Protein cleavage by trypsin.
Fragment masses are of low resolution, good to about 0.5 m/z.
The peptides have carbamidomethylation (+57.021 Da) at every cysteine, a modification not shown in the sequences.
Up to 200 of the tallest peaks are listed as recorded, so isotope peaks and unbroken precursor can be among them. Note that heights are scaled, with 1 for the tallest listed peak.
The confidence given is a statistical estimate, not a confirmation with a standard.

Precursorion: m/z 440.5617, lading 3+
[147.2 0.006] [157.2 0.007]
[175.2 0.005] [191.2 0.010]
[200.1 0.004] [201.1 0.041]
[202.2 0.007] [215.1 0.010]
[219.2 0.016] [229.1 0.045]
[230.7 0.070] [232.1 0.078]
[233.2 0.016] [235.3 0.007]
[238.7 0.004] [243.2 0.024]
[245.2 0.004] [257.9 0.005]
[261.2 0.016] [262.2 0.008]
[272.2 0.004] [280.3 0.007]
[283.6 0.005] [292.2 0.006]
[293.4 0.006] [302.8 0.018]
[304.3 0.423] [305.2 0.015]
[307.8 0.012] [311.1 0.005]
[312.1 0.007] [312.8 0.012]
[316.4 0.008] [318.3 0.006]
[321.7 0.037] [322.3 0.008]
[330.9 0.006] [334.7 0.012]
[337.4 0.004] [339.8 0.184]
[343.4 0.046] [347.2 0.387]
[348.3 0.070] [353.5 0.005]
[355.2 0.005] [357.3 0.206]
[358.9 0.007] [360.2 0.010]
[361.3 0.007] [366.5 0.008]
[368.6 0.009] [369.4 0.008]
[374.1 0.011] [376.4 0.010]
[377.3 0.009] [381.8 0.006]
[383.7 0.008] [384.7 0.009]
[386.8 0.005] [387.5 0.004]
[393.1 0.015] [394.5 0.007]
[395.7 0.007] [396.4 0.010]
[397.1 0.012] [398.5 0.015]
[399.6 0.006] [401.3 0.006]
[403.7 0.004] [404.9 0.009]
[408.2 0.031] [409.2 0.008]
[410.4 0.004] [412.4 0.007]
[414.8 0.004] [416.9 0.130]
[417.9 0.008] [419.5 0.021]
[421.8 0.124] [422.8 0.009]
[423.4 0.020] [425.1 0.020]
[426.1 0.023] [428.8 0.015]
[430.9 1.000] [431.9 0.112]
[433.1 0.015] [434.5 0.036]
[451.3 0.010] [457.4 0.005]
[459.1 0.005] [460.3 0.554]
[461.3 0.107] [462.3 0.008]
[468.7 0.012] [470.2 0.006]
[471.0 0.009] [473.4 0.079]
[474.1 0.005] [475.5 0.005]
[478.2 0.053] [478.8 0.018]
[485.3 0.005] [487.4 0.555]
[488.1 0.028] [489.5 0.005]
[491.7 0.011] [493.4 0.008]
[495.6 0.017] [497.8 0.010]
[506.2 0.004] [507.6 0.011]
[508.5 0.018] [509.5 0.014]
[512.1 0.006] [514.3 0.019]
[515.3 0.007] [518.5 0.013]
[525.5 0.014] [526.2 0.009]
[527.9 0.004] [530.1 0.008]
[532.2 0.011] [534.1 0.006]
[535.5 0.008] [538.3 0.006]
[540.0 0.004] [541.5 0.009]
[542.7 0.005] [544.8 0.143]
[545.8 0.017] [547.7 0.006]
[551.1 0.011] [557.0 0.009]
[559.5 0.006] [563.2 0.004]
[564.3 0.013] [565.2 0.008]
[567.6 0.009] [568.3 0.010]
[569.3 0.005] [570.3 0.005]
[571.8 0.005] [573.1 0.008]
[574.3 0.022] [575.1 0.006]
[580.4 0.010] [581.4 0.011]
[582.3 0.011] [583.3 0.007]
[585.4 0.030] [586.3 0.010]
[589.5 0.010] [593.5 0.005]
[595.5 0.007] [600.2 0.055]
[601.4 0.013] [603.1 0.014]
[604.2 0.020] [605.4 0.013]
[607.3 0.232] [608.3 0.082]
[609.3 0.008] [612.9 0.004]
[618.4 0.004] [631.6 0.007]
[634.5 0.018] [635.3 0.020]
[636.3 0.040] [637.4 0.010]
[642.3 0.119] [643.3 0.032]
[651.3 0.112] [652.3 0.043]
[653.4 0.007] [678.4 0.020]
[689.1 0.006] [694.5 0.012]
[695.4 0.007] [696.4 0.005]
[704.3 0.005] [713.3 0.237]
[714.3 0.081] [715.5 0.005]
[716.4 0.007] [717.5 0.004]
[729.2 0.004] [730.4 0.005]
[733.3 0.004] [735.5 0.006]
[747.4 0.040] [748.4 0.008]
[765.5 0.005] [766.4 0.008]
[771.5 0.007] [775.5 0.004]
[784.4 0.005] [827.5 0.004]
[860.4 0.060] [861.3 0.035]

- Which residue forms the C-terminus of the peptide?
  Arginine (R).

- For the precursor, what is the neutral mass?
  From (m/z − 1.00728) × 3 we get 1318.663 Da.

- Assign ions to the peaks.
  {"232.1": "y2 +GR", "347.2": "y3 +D", "460.3": "y4 +L", "230.7": "y4(2+)", "607.3": "y5 +F", "304.3": "y5(2+)", "339.8": "y6(2+) +A", "642.3": "b6", "321.7": "b6(2+)", "713.3": "b7 +A", "357.3": "b7(2+)", "860.4": "b8 +F", "430.9": "b8(2+)", "487.4": "b9(2+) +L", "544.8": "b10(2+) +D", "421.8": "b8-18(2+)", "608.3": "y5 13C", "643.3": "b6 13C", "714.3": "b7 13C", "861.3": "b8 13C"}

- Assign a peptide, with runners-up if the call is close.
  IREDGAAFLDGR
Confidence: confident, 99%

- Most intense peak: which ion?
  m/z 430.9: b8(2+), the first 8 residues (IREDGAAF), charge 2+.